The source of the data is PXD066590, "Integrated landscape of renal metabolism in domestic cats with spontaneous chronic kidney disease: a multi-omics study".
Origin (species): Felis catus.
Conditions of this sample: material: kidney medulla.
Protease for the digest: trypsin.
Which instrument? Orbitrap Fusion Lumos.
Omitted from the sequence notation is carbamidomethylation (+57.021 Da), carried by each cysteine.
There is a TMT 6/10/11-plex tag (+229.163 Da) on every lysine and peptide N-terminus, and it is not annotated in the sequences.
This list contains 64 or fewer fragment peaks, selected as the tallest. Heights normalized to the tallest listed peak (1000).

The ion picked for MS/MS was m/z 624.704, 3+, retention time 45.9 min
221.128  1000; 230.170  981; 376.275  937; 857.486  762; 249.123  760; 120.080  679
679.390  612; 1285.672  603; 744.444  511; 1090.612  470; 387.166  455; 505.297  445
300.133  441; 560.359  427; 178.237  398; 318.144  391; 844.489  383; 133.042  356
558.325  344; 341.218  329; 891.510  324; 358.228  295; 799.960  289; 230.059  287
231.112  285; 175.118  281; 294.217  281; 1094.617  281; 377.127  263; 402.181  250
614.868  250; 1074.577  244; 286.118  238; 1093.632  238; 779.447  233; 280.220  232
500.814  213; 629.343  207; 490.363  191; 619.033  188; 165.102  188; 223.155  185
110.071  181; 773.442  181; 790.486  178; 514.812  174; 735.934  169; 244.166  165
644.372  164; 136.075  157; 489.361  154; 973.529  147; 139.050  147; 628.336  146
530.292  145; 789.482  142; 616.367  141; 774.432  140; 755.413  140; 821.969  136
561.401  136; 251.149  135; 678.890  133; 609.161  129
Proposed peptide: KPNTESLELQVR - 99%
PTMs: only the fixed ones | Elemental formula: C76[13C]8H144N20[15N]2O25 | Share of listed intensity explained: 27% | Protein's organism: Felis catus | Precursor neutral mass: 1871.090 Da
Assignments: {"y1+ +R": 175.118, "y5+": 644.372, "y7+ +SL": 844.489, "y8+ +E": 973.529, "y9+ +T": 1074.577, "y11+ +PN": 1285.672, "b1++ +K": 294.217, "b5++": 514.812, "b6++ +S": 558.325, "b7++ +L": 614.868, "b8++ +E": 679.390, "b9++ +L": 735.934, "b10++ +Q": 799.960, "parent-NH3+++": 619.033, "int(LQV)": 341.218, "intact tag": 230.170}